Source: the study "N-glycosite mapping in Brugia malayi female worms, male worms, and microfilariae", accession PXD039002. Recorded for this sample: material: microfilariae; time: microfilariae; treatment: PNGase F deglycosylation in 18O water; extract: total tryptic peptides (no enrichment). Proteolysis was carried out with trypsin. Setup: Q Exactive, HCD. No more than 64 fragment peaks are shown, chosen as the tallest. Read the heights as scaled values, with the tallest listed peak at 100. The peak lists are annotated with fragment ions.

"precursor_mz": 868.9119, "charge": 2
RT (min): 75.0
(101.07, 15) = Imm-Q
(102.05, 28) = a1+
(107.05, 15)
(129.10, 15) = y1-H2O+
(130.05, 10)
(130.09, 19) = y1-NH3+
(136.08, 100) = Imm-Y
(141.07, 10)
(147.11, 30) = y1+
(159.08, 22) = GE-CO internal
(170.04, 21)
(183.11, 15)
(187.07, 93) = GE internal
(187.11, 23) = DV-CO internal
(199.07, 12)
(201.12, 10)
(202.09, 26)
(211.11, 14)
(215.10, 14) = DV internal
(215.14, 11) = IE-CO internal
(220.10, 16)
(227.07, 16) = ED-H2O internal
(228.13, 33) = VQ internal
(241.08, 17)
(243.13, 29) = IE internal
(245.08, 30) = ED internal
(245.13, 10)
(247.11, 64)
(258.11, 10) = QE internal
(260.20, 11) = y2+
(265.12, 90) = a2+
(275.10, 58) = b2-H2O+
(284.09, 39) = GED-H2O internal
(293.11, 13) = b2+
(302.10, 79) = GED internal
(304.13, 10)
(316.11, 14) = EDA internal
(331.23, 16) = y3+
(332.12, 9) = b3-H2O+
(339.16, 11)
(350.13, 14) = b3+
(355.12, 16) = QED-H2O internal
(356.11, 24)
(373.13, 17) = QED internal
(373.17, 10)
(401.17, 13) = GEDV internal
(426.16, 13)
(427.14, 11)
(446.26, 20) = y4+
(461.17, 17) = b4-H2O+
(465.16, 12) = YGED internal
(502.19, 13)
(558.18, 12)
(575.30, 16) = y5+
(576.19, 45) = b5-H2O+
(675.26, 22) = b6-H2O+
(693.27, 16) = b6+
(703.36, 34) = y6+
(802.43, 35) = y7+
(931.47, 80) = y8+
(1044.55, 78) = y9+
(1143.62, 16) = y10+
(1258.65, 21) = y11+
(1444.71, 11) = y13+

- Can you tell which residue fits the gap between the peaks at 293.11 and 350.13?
  The gap amounts to 57.02; the matching residue is glycine (G) at residue mass 57.02.

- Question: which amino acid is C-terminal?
  Lysine, i.e. K.

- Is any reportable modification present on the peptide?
  The answer is no.

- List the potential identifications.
  * EYGEDVIEVQEDAIK | secure

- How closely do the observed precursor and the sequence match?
  The deviation from the calculated m/z of 868.9149 is -3.4 ppm.

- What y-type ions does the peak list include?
  y1, y2, y3, y4, y5, y6, y7, y8, y9, y10, y11 and y13.

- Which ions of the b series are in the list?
  b2, b3 and b6.